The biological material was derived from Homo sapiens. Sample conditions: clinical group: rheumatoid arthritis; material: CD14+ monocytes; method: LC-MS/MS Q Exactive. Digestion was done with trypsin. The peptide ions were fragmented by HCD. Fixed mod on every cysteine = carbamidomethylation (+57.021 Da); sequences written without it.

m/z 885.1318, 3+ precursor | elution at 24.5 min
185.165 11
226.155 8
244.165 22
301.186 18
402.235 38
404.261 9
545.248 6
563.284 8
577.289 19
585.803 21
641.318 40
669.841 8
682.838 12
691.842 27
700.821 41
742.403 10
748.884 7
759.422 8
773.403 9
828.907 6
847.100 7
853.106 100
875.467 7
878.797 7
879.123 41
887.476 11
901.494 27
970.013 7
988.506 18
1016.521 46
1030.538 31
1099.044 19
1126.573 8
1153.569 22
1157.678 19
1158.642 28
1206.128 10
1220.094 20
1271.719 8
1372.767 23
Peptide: LRENVFQEHQTLKEKELETGPK 0.99
Modified residues: none
Chemical formula: C116H189N33O38
Precursor error: -5.1 ppm
Protein: Src substrate cortactin (CTTN, Q14247)
Residues: 58-79
Neutral mass: 2652.374 Da
Stretches of unproven order: L1-F6, E16-E18, P21-K22
Matched peaks: 1016.521 (b8) | 879.123 (precursor-H2O+++) | 641.318 (b10++) | 402.235 (y4) | 1030.538 (y9) | 1158.642 (y10) | 901.494 (y8) | 691.842 (b11++) | 1372.767 (y12) | 244.165 (y2) | 1153.569 (b9) | 577.289 (b9++) | 301.186 (y3) | 682.838 (b11-H2O++) | 887.476 (b7) | 773.403 (y7) | 1271.719 (y11) | 1126.573 (b18++) | 226.155 (y2-H2O) | 759.422 (b6) | 875.467 (y15-NH3++)